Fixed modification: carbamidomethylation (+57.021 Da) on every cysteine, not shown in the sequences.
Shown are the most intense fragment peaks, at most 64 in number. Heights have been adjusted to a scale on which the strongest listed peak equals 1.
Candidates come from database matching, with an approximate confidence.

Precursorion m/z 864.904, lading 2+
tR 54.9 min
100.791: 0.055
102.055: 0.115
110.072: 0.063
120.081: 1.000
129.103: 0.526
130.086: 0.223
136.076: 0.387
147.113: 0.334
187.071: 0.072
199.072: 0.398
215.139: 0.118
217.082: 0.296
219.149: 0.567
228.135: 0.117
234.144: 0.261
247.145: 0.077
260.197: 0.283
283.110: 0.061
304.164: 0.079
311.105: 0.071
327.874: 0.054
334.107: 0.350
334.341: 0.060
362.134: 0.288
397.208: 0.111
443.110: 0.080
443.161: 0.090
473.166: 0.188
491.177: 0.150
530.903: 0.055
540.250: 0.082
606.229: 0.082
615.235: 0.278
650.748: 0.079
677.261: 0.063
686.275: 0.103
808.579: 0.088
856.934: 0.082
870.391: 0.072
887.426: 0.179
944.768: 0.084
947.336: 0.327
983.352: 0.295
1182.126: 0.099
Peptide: FVGEM[Oxidation]YVQFNTYSK
Certainty: very likely
Close rivals: n/a
Modifications: oxidation on M5
Calculated mass: 1727.7865 Da
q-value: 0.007
Protein: Arginine--tRNA ligase (argS, A0AAE6IVN8)
Measured neutral mass: 1727.793 Da
Stretches of unproven order: F1-V2, E4-V7, Q8-T11
Ion assignments:
immonium E	102.06
immonium F	120.08
y1-H2O	129.10
y1-NH3	130.09
immonium Y	136.08
y1	147.11
a2	219.15
y2	234.14
b2	247.15
b3	304.16
int GEM[Oxidation]	334.11
y3	397.21
y7-NH3	870.39
y7	887.43

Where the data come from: Sample details: material: cell pellet. The protease here was trypsin. Spectrometer: Q Exactive.